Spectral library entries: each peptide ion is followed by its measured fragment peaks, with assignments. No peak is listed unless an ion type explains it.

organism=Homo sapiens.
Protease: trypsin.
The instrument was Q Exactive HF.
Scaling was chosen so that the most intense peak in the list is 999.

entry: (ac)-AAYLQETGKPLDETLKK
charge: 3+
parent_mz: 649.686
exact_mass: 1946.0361
mz_array: [136.076, 141.066, 147.113, 157.097, 159.077, 167.081, 185.092, 186.124, 201.123, 229.119, 242.150, 258.110, 275.209, 348.155, 405.212, 461.238, 489.339, 618.387, 670.874, 734.901, 735.403, 743.905, 800.449, 881.981, 917.491, 943.546, 1128.661, 1229.713]
intensity_array: [999, 101, 416, 845, 163, 293, 920, 174, 165, 101, 176, 101, 163, 457, 126, 111, 95, 138, 103, 101, 259, 159, 483, 490, 98, 726, 103, 121]
ann: ["imm Y", "int. TG-H2O", "y1", "a2", "int. TG", "b2-H2O", "b2", "int. GK", "int. LD-CO", "int. LD", "int. LQ", "int. QE", "y2", "b3", "int. YLQ", "b4", "y4", "y5", "y12-H2O 2+", "y13-H2O 2+", "y13-NH3 2+", "y13 2+", "y14 2+", "y15 2+", "y16 2+", "y8", "y10", "y11"]
Conf.: 85%

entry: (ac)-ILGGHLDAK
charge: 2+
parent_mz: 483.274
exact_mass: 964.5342
mz_array: [84.081, 86.097, 110.071, 128.107, 129.102, 130.086, 147.113, 200.140, 201.122, 218.150, 241.191, 251.174, 252.109, 269.184, 333.175, 365.193, 446.256, 520.287, 583.324, 640.341, 697.361, 748.390, 810.444]
intensity_array: [54, 999, 19, 440, 80, 31, 63, 15, 21, 106, 152, 23, 33, 16, 11, 35, 17, 17, 14, 15, 201, 14, 48]
ann: ["imm K-NH3", "imm L/I", "imm H", "a1", "y1-H2O", "y1-NH3", "y1", "y2-H2O", "y2-NH3", "y2", "a2", "b2-H2O", "int. GGH", "b2", "y3", "int. LGGH", "y4", "b5", "y5", "y6", "y7", "b7", "y8"]
Conf.: 90%

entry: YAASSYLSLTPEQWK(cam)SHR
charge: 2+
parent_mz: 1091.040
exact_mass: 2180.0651
mz_array: [175.119, 235.107, 306.146, 312.178, 375.166, 399.210, 480.207, 584.322, 738.340, 756.352, 770.408, 825.378, 898.457, 1082.031, 1124.558, 1225.606, 1338.682, 1408.677, 1425.722, 1538.809]
intensity_array: [129, 64, 56, 68, 50, 139, 57, 83, 74, 60, 84, 63, 98, 39, 999, 548, 253, 65, 502, 218]
ann: ["y1", "b2", "b3", "y2", "b4-H2O", "y3", "b5", "y4", "b7-H2O", "b7", "y5", "b8-H2O", "y6", "parent-H2O 2+", "y8", "y9", "y10", "y11-NH3", "y11", "y12"]
Conf.: 90%